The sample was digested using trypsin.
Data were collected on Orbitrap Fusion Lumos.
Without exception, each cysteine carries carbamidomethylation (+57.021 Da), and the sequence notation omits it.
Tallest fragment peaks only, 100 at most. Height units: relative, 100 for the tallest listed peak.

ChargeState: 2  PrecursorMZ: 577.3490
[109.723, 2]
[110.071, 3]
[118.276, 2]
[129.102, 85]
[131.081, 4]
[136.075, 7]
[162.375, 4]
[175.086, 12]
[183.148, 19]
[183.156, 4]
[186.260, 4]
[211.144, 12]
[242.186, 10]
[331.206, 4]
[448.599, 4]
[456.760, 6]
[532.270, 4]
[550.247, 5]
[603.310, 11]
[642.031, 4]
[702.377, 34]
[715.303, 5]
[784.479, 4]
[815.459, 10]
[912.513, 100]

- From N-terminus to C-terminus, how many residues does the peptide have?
  The peptide is 10 residues long.

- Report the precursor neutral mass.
  Take the m/z, subtract 1.00728, multiply what remains by 2, and you get 1152.683 Da.

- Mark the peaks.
  183.148 -> int PI-CO | 211.144 -> int PI | 242.186 -> b2 | 456.760 -> y8^2 | 532.270 -> y4 | 603.310 -> y5 | 702.377 -> y6 | 815.459 -> y7 | 912.513 -> y8

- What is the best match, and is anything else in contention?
  IKPIVALRDE (99%)

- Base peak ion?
  The ion at m/z 912.513 is y8, corresponding to the last 8 residues (PIVALRDE), charge 1+.